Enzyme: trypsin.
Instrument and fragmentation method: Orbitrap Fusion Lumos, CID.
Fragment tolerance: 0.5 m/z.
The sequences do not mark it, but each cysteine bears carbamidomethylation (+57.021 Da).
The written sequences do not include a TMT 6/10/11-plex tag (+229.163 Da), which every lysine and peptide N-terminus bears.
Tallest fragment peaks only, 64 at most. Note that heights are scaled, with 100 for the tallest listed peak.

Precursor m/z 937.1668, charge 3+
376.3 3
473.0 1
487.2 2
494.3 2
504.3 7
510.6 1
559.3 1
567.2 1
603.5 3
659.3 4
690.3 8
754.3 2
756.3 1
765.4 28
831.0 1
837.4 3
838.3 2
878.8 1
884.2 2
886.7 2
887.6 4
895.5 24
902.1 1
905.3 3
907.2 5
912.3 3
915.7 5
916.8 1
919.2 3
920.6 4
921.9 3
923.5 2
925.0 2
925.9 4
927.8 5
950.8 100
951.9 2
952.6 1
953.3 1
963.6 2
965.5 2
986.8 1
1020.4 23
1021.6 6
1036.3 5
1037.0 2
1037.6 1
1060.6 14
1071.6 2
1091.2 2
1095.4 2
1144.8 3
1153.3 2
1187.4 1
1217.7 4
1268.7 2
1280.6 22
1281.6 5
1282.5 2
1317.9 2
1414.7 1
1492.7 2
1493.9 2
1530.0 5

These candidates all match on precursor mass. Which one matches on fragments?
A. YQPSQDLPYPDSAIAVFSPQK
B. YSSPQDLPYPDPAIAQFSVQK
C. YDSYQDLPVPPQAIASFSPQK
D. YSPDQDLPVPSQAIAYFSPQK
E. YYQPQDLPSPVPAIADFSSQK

Answer: B

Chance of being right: 99%
What each peak is:
376.3: y1
504.3: y2
603.5: y3
690.3: y4
837.4: y5
659.3: y10^2+
1530.0: y12
765.4: y12^2+
895.5: y14^2+
1020.4: b7
1280.6: b9
1492.7: b11
887.6: b14^2+
1060.6: b17^2+
1217.7: b20^2+
1144.8: b19-18^2+
838.3: y5 13C
1021.6: b7 13C
1281.6: b9 13C
1493.9: b11 13C